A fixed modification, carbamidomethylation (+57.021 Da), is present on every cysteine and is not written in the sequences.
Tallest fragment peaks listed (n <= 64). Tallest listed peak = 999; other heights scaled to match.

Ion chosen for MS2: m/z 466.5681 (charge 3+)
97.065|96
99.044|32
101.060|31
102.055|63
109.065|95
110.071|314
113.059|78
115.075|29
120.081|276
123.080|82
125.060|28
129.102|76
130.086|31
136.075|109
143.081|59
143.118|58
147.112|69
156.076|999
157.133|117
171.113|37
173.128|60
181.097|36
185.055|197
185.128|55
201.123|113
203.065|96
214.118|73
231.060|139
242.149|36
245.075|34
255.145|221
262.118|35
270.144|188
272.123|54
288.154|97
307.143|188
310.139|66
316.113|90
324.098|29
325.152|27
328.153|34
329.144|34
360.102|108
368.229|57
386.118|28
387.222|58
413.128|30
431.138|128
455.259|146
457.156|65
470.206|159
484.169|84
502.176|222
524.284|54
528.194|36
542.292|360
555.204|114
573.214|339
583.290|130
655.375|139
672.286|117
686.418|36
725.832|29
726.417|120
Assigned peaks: y1 +H at 156.076 | y2 +V at 255.145 | y3 +L at 368.229 | y4 +S at 455.259 | y5 +S at 542.292 | y6 +L at 655.375 | y7 +A at 726.417 | b2 +DD at 231.060 | b3 +E at 360.102 | b4 +A at 431.138 | b5 +A at 502.176 | b6 +A at 573.214 | b7 +V at 672.286 | y5-18 at 524.284 | b4-18 at 413.128 | b5-18 at 484.169 | b6-18 at 555.204 | a2 at 203.065 | internal AA at 143.081 | internal AV-28 at 143.118 | internal AL-28 at 157.133 | internal AV at 171.113 | internal LS-28 at 173.128 | internal AL at 185.128 | internal LS at 201.123 | internal AAA at 214.118 | internal AAV at 242.149 | internal DE at 245.075 | internal LSS-18 at 270.144 | internal EAA at 272.123 | internal LSS at 288.154 | internal DEA at 316.113 | internal SSLV at 387.222 | imm(E) at 102.055 | imm(H) at 110.071
Putative peptide: DDEAAAVALSSLVH
P(correct): 0.99
Formula: C59H96N16O23; Calculated monoisotopic mass: 1396.6834 Da; Mass error: -0.7 ppm; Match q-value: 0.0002; Protein: X-ray repair cross-complementing protein 5 (Xrcc5, P27641); Species: Mus musculus; Measured neutral mass: 1396.682 Da

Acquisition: The sample was prepared from Mus musculus. Sample conditions: strain: Pkd1 flox/flox; Pax8rtTA; TetOCre; material: primary kidney cell culture; extract: anti-Anks3 immunoprecipitate, 75 kDa gel band. Cleavage enzyme: trypsin. Acquisition instrument: Q Exactive Plus.